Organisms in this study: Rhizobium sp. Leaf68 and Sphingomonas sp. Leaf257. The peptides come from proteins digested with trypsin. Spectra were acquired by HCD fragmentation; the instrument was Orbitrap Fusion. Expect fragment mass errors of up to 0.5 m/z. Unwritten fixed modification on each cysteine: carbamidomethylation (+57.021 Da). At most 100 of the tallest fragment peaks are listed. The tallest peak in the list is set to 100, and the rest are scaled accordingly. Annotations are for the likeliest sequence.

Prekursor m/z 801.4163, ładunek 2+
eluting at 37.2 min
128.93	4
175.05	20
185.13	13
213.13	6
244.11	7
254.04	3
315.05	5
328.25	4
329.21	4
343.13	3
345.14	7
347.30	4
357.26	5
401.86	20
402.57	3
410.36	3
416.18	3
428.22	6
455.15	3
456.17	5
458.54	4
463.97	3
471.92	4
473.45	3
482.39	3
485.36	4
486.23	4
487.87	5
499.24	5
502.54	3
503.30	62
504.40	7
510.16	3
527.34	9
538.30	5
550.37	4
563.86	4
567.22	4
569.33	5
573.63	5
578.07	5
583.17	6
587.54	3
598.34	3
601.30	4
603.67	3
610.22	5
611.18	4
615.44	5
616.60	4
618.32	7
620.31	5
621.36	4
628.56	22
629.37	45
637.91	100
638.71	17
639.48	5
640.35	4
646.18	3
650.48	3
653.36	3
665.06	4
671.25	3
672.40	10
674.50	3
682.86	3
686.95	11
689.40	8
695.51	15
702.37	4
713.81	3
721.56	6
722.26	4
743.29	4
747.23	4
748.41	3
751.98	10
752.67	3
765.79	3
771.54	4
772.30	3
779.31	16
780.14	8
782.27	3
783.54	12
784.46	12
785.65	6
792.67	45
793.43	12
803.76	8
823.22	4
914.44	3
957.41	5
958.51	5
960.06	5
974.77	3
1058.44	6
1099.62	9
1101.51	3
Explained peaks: y(12) 2+ at 637.91 | y(4) at 503.30 | parent-H2O 2+ at 792.67 | b(6) at 628.56 | y(7) 2+ at 401.86 | y(1) at 175.05 | y(13) 2+ at 695.51 | a(2) at 185.13 | b(8)-NH3 at 783.54 | y(14) 2+ at 751.98 | y(6)-NH3 at 672.40 | b(11) at 1099.62 | b(5) at 527.34 | y(6) at 689.40 | y(4) 13C at 504.40 | y(5) at 618.32 | b(2) at 213.13 | a(4) at 428.22 | a(5) at 499.24 | b(4) at 456.17 | y(4)-H2O at 485.36 | b(3) at 328.25
Assignment: VLDQATGDIADTARR
Probability correct: 99%
Modified residues: none | Elemental formula: C65H112N22O25 | Theoretical neutral mass: 1600.8169 Da | Error: +0.7 ppm | Explained intensity: 50% | Cleavages seen: 11 of 14 | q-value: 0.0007 | Measured neutral mass: 1600.818 Da | Residues whose order the peaks leave open: G7-D8, T12-R14